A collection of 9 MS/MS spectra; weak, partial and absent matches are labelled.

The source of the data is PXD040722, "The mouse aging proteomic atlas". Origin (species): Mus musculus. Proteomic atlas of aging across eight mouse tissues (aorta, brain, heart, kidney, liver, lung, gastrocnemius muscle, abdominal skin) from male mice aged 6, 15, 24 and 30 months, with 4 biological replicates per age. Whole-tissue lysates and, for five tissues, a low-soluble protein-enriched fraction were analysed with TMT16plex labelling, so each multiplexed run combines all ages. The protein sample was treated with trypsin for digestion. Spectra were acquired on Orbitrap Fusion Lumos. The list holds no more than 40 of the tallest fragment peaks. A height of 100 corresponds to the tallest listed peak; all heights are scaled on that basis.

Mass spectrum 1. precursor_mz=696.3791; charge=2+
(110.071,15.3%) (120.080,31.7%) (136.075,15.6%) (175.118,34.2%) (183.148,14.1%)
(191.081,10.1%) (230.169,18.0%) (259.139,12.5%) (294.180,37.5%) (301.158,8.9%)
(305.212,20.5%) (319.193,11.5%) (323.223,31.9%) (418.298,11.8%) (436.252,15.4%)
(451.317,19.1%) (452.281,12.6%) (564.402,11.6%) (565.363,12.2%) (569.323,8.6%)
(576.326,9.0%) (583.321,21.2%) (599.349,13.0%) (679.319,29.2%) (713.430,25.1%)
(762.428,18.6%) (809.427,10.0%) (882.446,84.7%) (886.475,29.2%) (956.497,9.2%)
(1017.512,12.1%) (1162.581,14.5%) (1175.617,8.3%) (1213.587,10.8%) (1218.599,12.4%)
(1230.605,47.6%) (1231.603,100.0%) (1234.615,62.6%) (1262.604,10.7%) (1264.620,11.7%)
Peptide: [TMTpro]-MFLW[Trp->Kynurenin]MVTR
Est. probability: 0.90
Also possible: none found
Observed mass: 1390.744 Da
Peak assignments:
* 120.080 = immonium F
* 175.118 = y1
* 259.139 = y2-17
* 305.212 = tag ion
* 436.252 = b1
* 583.321 = b2
* 679.319 = y5-17
* 809.427 = y6
* 886.475 = b4
* 956.497 = y7
* 1017.512 = b5

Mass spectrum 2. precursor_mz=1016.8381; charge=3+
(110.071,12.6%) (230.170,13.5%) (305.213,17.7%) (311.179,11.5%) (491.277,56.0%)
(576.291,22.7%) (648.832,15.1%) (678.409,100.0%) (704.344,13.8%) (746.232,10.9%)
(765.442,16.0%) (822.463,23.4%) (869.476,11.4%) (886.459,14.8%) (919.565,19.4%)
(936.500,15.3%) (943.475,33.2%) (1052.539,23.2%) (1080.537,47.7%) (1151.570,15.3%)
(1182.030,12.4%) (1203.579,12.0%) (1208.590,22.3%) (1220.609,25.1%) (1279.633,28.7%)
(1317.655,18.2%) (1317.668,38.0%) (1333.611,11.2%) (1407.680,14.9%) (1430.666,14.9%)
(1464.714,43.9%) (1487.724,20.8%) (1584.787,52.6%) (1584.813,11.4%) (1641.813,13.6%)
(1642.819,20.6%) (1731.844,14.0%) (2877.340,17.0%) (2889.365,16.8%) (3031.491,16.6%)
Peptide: [TMTpro]-GEP[Oxidation]GPQGHAGAQGPP[Oxidation]GPP[Oxidation]GNNGSP[Oxidation]GGK[TMTpro]
Est. probability: 0.65
Also possible: none found
Observed mass: 3047.492 Da
Peak assignments:
* 110.071 = immonium H
* 305.213 = tag ion
* 491.277 = b2
* 576.291 = b9^2+
* 678.409 = y4
* 704.344 = b12^2+
* 765.442 = y5
* 822.463 = y6
* 886.459 = b6
* 936.500 = y7
* 943.475 = b7
* 1052.539 = a8
* 1080.537 = b8
* 1151.570 = b9
* 1203.579 = y10-17
* 1208.590 = b10
* 1220.609 = y10
* 1279.633 = b11
* 1317.668 = y11
* 1407.680 = b12
* 1464.714 = b13
* 1487.724 = y13
* 1584.787 = y14
* 1641.813 = y15
* 1642.819 = y15 M+1
* 1731.844 = b16

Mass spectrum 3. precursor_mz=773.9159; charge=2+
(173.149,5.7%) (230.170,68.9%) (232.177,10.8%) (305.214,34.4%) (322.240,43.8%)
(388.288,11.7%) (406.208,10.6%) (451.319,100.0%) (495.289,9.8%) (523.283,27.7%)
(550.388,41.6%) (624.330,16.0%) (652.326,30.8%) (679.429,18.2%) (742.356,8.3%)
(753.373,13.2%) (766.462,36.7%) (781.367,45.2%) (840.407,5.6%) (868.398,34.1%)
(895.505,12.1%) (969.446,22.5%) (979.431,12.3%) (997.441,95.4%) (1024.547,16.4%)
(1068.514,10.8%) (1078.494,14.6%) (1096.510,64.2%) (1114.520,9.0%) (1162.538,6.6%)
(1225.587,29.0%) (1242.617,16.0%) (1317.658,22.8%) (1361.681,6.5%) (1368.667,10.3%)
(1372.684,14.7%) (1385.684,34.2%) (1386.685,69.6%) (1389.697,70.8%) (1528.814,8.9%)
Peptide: [TMTpro]-W[Dioxidation]EESEVK[TMTpro]
Est. probability: 0.90
Also possible: none found
Protein match: AHNAK nucleoprotein (Ahnak, E9Q616)
Observed mass: 1545.817 Da
Peak assignments:
* 305.214 = tag ion
* 451.319 = y1
* 495.289 = a1
* 523.283 = b1
* 550.388 = y2
* 624.330 = a2
* 652.326 = b2
* 679.429 = y3
* 753.373 = a3
* 766.462 = y4
* 781.367 = b3
* 840.407 = a4
* 868.398 = b4
* 895.505 = y5
* 969.446 = a5
* 979.431 = b5-18
* 997.441 = b5
* 1024.547 = y6
* 1068.514 = a6
* 1078.494 = b6-18
* 1096.510 = b6

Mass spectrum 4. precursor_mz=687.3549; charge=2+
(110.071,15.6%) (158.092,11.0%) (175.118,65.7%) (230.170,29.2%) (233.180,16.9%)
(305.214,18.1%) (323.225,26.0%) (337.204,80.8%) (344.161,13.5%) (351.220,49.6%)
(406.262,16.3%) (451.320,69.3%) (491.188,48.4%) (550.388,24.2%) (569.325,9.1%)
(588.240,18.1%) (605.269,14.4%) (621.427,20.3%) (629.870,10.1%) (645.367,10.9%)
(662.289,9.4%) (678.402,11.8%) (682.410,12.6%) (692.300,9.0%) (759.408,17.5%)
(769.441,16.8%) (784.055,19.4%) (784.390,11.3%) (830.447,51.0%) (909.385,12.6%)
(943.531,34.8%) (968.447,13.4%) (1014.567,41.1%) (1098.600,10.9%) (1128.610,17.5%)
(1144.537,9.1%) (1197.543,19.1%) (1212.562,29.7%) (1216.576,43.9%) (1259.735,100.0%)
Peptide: [TMTpro]-TYISPW[Dioxidation]DR
Est. probability: 0.85
Also possible: none found
Protein match: Myozenin-1 (Myoz1, Q9JK37)
Observed mass: 1372.695 Da
Peak assignments:
* 158.092 = y1-17
* 175.118 = y1
* 305.214 = tag ion
* 406.262 = b1
* 491.188 = y3-17
* 569.325 = b2
* 588.240 = y4-17
* 605.269 = y4
* 682.410 = b3
* 692.300 = y5
* 769.441 = b4
* 968.447 = y7

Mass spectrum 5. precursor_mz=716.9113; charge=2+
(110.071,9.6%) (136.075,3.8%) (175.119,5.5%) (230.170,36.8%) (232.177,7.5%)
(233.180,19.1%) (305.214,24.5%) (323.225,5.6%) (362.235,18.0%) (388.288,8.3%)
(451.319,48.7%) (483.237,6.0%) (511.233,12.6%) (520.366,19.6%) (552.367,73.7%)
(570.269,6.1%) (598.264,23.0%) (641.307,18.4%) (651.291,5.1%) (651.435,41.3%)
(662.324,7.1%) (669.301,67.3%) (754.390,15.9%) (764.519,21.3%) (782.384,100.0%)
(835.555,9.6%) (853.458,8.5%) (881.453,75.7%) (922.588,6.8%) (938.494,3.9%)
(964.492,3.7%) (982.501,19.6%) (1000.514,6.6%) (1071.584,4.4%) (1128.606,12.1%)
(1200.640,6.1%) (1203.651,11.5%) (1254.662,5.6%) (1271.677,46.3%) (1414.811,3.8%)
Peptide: [+304.2071]-GC[+45.9877]SALVTK[+304.2071]
Est. probability: 0.90
Also possible: none found
Protein match: Talin-1 (Tln1, P26039)
Observed mass: 1431.808 Da
Peak assignments:
* 305.214 = tag ion
* 362.235 = b1
* 451.319 = y1
* 483.237 = a2
* 511.233 = b2
* 552.367 = y2
* 570.269 = a3
* 598.264 = b3
* 641.307 = a4
* 651.291 = b4-18
* 651.435 = y3
* 669.301 = b4
* 754.390 = a5
* 764.519 = y4
* 782.384 = b5
* 835.555 = y5
* 853.458 = a6
* 881.453 = b6
* 922.588 = y6
* 964.492 = b7-18
* 982.501 = b7
* 1071.584 = y7

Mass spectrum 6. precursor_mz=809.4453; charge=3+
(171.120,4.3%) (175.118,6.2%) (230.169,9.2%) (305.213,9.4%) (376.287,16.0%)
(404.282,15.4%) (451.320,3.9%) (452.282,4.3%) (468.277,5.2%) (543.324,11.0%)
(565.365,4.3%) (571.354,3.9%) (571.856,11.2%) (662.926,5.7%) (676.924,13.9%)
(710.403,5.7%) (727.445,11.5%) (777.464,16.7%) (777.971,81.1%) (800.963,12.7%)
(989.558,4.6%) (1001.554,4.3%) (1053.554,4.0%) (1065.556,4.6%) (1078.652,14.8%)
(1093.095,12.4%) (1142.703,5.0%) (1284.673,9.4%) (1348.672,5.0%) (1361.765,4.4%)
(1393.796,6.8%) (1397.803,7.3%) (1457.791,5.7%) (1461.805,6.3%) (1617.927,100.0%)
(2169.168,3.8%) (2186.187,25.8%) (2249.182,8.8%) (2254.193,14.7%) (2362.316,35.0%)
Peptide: not identified
Observed mass: 2425.314 Da

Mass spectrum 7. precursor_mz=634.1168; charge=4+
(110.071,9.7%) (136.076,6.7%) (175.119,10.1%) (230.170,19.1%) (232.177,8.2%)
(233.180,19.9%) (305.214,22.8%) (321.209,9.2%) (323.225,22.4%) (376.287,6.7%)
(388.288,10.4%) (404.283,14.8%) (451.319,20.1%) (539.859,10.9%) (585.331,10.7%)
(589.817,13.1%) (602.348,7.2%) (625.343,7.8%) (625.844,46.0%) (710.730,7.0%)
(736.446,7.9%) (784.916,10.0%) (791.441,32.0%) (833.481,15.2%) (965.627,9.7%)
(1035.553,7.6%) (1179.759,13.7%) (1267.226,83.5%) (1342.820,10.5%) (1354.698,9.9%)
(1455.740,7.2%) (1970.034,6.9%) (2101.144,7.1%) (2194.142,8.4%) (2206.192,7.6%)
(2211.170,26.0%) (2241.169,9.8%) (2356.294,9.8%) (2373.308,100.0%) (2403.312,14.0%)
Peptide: [TMTpro]-VK[TMTpro]ELTYQTEED[Dehydrated]RK[TMTpro]
Est. probability: 0.50
Also possible: [TMTpro]-VK[TMTpro]ELTYQTEE[Dehydrated]DRK[TMTpro] - 0.35
Observed mass: 2532.438 Da
Peak assignments for the leading candidate:
* 136.076 = immonium Y
* 305.214 = tag ion
* 376.287 = a1
* 404.283 = b1
* 451.319 = y1
* 539.859 = b4^2+
* 710.730 = y12^3+
* 784.916 = y10^2+
* 833.481 = y4
* 965.627 = b3
* 1179.759 = b5
* 1267.226 = parent^2+
* 1342.820 = b6
* 1354.698 = y8
* 1455.740 = y9

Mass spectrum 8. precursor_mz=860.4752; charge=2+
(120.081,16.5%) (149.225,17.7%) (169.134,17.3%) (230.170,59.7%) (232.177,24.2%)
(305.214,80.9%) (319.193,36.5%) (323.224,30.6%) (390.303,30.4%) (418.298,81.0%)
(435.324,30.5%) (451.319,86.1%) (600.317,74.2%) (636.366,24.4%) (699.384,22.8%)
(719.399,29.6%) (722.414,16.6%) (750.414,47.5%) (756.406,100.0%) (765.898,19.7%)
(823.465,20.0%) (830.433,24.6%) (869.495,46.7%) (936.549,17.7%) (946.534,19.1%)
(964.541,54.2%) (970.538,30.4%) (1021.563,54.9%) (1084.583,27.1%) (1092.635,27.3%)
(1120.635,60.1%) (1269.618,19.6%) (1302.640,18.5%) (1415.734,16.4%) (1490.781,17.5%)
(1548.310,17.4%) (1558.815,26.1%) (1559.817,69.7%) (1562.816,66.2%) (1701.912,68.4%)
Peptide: [+304.2071]-LW[+31.9898]NTLGVC[+45.9877]K[+304.2071]
Est. probability: 0.40
Also possible: none found
Observed mass: 1718.936 Da
Peak assignments:
* 305.214 = tag ion
* 390.303 = a1
* 418.298 = b1
* 451.319 = y1
* 600.317 = y2
* 636.366 = b2
* 699.384 = y3
* 722.414 = a3
* 750.414 = b3
* 756.406 = y4
* 869.495 = y5
* 936.549 = a5
* 946.534 = b5-18
* 964.541 = b5
* 970.538 = y6
* 1021.563 = b6
* 1084.583 = y7
* 1092.635 = a7
* 1120.635 = b7
* 1269.618 = b8
* 1302.640 = y8

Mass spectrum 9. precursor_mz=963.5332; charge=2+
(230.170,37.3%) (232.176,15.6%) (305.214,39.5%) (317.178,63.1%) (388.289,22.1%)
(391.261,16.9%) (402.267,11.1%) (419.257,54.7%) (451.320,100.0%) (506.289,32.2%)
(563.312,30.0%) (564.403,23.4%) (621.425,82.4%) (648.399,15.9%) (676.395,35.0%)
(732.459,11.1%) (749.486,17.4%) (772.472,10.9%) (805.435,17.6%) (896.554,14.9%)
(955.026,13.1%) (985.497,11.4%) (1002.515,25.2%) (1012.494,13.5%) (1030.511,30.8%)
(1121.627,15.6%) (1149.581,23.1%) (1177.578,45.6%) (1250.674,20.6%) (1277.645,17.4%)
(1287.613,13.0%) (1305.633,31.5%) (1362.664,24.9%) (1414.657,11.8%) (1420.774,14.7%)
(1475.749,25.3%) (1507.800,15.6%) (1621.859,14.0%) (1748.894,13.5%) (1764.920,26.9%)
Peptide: [TMTpro]-NSGIEN[Ammonia-loss]GAFQGLK[TMTpro]
Est. probability: 0.70
Also possible: none found
Observed mass: 1925.052 Da
Peak assignments:
* 305.214 = tag ion
* 391.261 = a1
* 419.257 = b1
* 451.320 = y1
* 506.289 = b2
* 563.312 = b3
* 564.403 = y2
* 621.425 = y3
* 648.399 = a4
* 676.395 = b4
* 732.459 = y4-17
* 749.486 = y4
* 805.435 = b5
* 896.554 = y5
* 955.026 = parent-17^2+
* 1002.515 = a8
* 1012.494 = b8-18
* 1030.511 = b8
* 1121.627 = y8
* 1149.581 = a9
* 1177.578 = b9
* 1250.674 = y9
* 1277.645 = a10
* 1305.633 = b10
* 1362.664 = b11
* 1420.774 = y11
* 1475.749 = b12
* 1507.800 = y12